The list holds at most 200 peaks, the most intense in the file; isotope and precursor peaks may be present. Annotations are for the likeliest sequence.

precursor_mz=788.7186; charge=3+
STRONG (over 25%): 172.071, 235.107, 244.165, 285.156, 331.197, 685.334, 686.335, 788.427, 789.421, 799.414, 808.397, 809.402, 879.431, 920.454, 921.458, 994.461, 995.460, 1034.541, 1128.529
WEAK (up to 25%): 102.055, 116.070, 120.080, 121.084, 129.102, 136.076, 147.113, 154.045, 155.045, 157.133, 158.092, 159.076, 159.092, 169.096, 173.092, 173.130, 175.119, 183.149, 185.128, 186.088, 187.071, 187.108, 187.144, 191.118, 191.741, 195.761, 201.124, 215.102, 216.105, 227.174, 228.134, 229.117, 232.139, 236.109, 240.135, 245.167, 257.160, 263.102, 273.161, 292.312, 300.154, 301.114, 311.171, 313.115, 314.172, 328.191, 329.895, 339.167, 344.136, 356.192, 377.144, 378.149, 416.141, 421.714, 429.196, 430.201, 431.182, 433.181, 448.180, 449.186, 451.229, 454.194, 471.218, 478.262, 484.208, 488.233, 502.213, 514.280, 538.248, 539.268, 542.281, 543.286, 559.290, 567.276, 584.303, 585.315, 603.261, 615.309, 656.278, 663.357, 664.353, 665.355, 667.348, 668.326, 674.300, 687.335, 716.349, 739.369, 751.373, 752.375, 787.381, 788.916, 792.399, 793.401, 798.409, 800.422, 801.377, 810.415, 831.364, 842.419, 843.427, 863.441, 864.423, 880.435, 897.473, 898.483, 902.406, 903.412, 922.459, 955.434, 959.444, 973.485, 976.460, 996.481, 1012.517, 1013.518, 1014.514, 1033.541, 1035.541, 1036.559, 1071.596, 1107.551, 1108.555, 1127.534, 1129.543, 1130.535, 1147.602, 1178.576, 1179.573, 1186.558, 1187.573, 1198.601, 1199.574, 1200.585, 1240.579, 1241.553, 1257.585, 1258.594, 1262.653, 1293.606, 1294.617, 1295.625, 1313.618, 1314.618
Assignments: {"147.11": "y1 +K", "244.17": "y2 +P", "331.20": "y3 +S", "478.26": "y4 +F", "751.37": "y6 +SW", "808.40": "y7 +G", "879.43": "y8 +A", "994.46": "y9 +D", "1107.55": "y10 +I", "1178.58": "y11 +A", "1293.61": "y12 +D", "172.07": "b2 +GN", "285.16": "b3 +L", "356.19": "b4 +A", "471.22": "b5 +D", "584.30": "b6 +L", "1186.56": "b12", "1257.59": "b13 +A", "129.10": "y1-H2O", "314.17": "y3-NH3", "155.05": "b2-NH3", "339.17": "b4-NH3", "454.19": "b5-NH3", "567.28": "b6-NH3", "668.33": "b7-NH3", "1240.58": "b13-NH3", "257.16": "a3", "157.13": "internal LA-CO", "159.08": "internal AS", "173.09": "internal TA", "185.13": "internal LA", "187.07": "internal AD", "201.12": "internal DL-CO", "228.13": "internal NL", "229.12": "internal DL", "235.11": "internal FS", "300.15": "internal LAD", "120.08": "imm F", "159.09": "imm W", "121.08": "imm F isotope", "236.11": "internal FS isotope", "245.17": "y2 isotope", "752.38": "y6 isotope", "809.40": "y7 isotope", "880.44": "y8 isotope", "995.46": "y9 isotope", "1108.56": "y10 isotope", "1179.57": "y11 isotope", "1258.59": "b13 isotope", "1294.62": "y12 isotope", "1295.63": "y12 2nd isotope"}
Sequence: GNLADLTASDLDAIDAGSWFSPK, probability 99%
Modifications: none; Calculated mass: 2363.1281 Da; Precursor error: +2.5 ppm; Explained intensity: 43%; Bond coverage: 16 of 22; Observed mass: 2363.134 Da
Looks chimeric with: DVVDILGAEGFNIGR (2+), giving y1 175.12, b2 215.10, y2 232.14, b4 429.20, b5 542.28, y6 663.36, y7 792.40, y8 863.44, y9 920.45, y10 1033.54

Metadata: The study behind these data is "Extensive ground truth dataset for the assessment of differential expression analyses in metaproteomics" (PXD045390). Digestion enzyme: trypsin. The spectra come from Orbitrap Exploris 480, and fragmentation was by HCD.